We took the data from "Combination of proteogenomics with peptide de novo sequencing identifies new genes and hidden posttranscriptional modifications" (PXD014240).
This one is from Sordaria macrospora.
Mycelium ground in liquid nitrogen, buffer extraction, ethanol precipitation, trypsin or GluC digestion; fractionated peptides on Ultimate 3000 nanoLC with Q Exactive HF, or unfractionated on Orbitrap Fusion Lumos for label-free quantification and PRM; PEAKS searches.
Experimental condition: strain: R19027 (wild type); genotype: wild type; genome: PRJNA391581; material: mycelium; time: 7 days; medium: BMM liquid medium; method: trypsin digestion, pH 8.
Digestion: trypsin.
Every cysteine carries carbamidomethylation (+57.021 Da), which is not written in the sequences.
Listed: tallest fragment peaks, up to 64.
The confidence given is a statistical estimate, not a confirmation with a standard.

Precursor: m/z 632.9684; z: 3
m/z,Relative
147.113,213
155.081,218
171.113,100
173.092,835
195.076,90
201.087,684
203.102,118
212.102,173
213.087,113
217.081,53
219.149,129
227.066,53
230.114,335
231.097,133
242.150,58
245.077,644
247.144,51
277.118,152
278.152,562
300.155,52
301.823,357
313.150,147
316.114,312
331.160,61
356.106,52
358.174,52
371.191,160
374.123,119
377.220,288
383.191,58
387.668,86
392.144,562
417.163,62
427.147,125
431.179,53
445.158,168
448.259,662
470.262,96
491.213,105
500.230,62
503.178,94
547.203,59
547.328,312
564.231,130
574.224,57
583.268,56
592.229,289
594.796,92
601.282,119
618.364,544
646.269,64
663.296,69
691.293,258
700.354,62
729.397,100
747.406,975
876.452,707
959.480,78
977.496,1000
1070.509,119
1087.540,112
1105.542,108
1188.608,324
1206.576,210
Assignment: AEDEFVTQTEEAVAVMK - confident
Mods: none
Monoisotopic mass: 1895.8823 Da
Matched intensity: 83%
Bonds covered: 14 of 16
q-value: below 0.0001
Protein: BAR domain-containing protein (SMACR_12585, A0A8S9A0N5)
Location: 248-264
Taxon: Sordaria macrospora
Measured neutral mass: 1895.883 Da
Peak identities: 147.11 y_1, 171.11 internal AV, 173.09 a_2, 201.09 b_2, 203.10 internal TE-CO, 212.10 internal TQ-H2O, 213.09 internal TE-H2O, 217.08 internal ED-CO, 219.15 internal FV-CO, 227.07 internal ED-H2O, 230.11 internal TQ, 231.10 internal TE, 242.15 internal AVA, 245.08 internal ED, 247.14 internal FV, 277.12 internal EF, 278.15 y_2, 300.16 internal EAV, 313.15 internal TQT-H2O, 316.11 b_3, 331.16 internal TQT, 371.19 internal EAVA, 377.22 y_3, 392.14 internal DEF, 417.16 a_4, 427.15 b_4-H2O, 431.18 internal TEEA, 445.16 b_4, 448.26 y_4, 491.21 internal DEFV, 547.33 y_5, 564.23 a_5, 592.23 b_5, 594.80 y_11-H2O(2+), 618.36 y_6, 663.30 a_6, 691.29 b_6, 729.40 y_7-H2O, 747.41 y_7, 876.45 y_8, 959.48 y_9-H2O, 977.50 y_9, 1087.54 y_10-H2O